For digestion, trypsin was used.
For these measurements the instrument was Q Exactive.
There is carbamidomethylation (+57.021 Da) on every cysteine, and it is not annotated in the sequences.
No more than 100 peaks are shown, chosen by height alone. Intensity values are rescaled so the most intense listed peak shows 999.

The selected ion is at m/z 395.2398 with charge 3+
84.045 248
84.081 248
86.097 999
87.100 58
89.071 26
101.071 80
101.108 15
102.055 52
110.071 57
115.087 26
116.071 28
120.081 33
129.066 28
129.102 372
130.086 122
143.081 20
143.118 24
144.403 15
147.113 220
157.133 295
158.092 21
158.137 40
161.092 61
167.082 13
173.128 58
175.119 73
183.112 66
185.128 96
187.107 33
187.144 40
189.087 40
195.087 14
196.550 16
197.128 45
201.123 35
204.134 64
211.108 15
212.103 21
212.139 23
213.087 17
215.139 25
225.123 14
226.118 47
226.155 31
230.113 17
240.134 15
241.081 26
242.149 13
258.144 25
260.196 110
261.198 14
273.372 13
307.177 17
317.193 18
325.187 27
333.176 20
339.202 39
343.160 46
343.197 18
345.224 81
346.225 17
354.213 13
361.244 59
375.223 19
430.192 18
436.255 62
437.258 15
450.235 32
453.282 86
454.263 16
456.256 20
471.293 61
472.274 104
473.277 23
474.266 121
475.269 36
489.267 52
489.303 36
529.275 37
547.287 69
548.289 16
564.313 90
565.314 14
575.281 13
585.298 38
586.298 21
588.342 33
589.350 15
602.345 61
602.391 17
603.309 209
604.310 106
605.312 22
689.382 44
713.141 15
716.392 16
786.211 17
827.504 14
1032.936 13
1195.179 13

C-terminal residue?
Residue: lysine (K).

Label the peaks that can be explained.
y1+ (147.113) | y2+ (260.196) | y3+ (361.244) | y4+ (489.303) | y5+ (602.391) | y7+ (827.504) | b4+ (454.263) | y1-H2O+ (129.102) | y1-NH3+ (130.086) | y4-H2O+ (471.293) | y4-NH3+ (472.274) | b2-H2O+ (211.108) | b3-H2O+ (339.202) | b4-H2O+ (436.255) | b5-H2O+ (564.313) | a1+ (102.055) | a2+ (201.123) | int(IQT-H2O) (325.187) | int(IQT) (343.197) | int(KPQ) (354.213) | int(VKPQ) (453.282) | Imm-E-H2O (84.045) | Imm-K-NH3 (84.081) | Imm-L/I (86.097) | Imm-Q (101.071) | Imm-K (101.108) | Imm-L/I isotope (87.100) | y2+ isotope (261.198) | b4-H2O+ isotope (437.258) | y4-NH3+ isotope (473.277) | b5-H2O+ isotope (565.314)

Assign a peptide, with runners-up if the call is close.
EVKPQIQTLK (0.99)

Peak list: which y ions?
y1, y2, y3, y4, y5 and y7.

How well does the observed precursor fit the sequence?
Calc. m/z 395.2397, error +0.3 ppm.